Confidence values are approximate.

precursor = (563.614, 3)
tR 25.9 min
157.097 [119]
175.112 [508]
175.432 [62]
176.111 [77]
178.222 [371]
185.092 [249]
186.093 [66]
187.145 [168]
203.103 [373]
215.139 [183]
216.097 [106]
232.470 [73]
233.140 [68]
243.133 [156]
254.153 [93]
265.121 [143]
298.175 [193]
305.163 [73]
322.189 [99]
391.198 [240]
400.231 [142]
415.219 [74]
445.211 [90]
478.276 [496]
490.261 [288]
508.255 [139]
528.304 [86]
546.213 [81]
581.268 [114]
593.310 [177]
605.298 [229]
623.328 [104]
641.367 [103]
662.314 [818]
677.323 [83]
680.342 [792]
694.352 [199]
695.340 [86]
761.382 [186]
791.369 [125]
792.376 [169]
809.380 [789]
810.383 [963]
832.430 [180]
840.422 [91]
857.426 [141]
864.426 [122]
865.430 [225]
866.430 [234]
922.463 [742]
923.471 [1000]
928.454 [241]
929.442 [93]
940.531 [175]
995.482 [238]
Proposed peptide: no confident match

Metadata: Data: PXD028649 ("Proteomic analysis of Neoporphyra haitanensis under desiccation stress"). Organism of origin: Pyropia haitanensis. Freeze-dried thalli lysed in SDT buffer, acetone-precipitated, trypsin-digested, desalted; peptides fractionated and analysed by nano-LC (Easy-nLC 1200, PepMap C18) MS/MS on an Orbitrap Fusion Lumos; label-free quantification. Sample conditions: material: thalli; treatment: desiccation to 5% relative water content. Digestion: trypsin. Spectra were acquired by HCD fragmentation; the instrument was Orbitrap Fusion Lumos.